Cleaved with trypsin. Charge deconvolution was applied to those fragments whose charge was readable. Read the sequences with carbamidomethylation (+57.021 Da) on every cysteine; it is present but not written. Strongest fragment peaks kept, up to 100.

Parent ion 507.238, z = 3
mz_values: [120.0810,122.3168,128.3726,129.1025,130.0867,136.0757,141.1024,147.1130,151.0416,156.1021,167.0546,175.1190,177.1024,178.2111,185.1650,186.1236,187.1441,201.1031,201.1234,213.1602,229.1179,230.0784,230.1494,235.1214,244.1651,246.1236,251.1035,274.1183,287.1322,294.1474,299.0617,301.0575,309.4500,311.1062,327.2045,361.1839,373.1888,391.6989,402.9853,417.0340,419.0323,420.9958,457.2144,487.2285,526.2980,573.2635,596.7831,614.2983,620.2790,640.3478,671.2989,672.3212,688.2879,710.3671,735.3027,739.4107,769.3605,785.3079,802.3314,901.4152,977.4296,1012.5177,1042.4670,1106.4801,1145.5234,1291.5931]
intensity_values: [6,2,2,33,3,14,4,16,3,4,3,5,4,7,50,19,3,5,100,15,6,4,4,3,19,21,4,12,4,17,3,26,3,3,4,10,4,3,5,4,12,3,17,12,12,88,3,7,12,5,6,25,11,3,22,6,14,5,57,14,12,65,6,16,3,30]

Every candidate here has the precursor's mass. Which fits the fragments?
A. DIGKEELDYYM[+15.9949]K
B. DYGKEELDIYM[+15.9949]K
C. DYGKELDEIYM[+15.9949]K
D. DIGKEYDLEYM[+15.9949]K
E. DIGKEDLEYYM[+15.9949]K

Option A. In terms of matched b and y ions, the counts are 10 for A, 3 for B, 3 for C, 7 for D and 8 for E.

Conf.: 99%
Ion assignments: y1-H2O = 129.1025, y1-NH3 = 130.0867, Imm-Y = 136.0757, y1 = 147.1130, a2 = 201.1234, b2 = 229.1179, y2-CH4SO = 230.1494, y2 = 294.1474, y3 = 457.2144, y4 = 620.2790, b6 = 672.3212, y5 = 735.3027, y7 = 977.4296, y8 = 1106.4801, y10 = 1291.5931